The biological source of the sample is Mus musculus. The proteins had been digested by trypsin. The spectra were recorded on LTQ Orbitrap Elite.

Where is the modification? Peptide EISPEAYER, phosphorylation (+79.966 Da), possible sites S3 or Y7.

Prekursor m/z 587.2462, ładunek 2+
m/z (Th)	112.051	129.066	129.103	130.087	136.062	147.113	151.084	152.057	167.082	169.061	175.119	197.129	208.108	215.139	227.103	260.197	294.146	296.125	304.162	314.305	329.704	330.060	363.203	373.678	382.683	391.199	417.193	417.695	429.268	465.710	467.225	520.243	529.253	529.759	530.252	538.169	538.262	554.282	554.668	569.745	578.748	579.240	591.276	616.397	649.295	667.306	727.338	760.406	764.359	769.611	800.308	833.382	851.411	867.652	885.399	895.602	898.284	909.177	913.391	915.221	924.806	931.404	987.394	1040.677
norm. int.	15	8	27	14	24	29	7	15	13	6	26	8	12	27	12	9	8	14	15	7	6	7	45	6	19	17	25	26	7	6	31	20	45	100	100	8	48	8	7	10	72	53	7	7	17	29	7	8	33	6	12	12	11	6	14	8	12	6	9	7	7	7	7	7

The fragment evidence, y3 at 467.225, y5 at 667.306 and y6 at 764.359, agrees with S3 but not with Y7. EIS[Phospho]PEAYER, modified at S3.

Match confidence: secure, 99%
Peak labels: 175.119 = y1 | 215.139 = a2 | 304.162 = y2 | 373.678 = y6-H2O++ | 382.683 = y6++ | 417.193 = y7-H3PO4++ | 417.695 = y7-H3PO4++ M+1 | 467.225 = y3 | 538.262 = y4 | 649.295 = y5-H2O | 667.306 = y5 | 764.359 = y6 | 833.382 = y7-H3PO4